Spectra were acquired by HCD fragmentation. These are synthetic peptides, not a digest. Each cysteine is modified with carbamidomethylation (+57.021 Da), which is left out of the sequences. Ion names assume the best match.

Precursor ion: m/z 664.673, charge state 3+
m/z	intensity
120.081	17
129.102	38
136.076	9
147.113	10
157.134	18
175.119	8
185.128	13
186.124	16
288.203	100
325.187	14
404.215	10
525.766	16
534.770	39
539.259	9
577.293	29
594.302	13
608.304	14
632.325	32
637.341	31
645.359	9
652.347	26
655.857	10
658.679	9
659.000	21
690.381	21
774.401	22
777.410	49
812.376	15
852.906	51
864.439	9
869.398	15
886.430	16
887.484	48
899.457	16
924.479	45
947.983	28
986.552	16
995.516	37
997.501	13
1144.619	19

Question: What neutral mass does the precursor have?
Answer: Multiplying (m/z − 1.00728) by 3 gives a neutral mass of 1990.997 Da.

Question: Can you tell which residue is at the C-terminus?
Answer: Arginine (R).

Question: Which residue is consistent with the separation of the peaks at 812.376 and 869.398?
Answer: A gap of 57.022 fits glycine (G), residue mass 57.021.

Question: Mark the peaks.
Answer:
- 120.081: immonium F
- 175.119: y1
- 186.124: int. GK
- 288.203: y2
- 525.766: b10-H2O(2+)
- 534.770: b10(2+)
- 539.259: b5
- 577.293: y5
- 608.304: b11(2+)
- 632.325: y17(3+)
- 652.347: b6
- 659.000: p-NH3(3+)
- 690.381: y6
- 777.410: y7
- 812.376: b7
- 852.906: b16(2+)
- 869.398: b8
- 899.457: y16(2+)
- 924.479: y8
- 947.983: y17(2+)
- 995.516: y9
- 997.501: b9

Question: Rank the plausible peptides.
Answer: PPACLLCGKAFSLSSDLR
Estimated confidence: 99%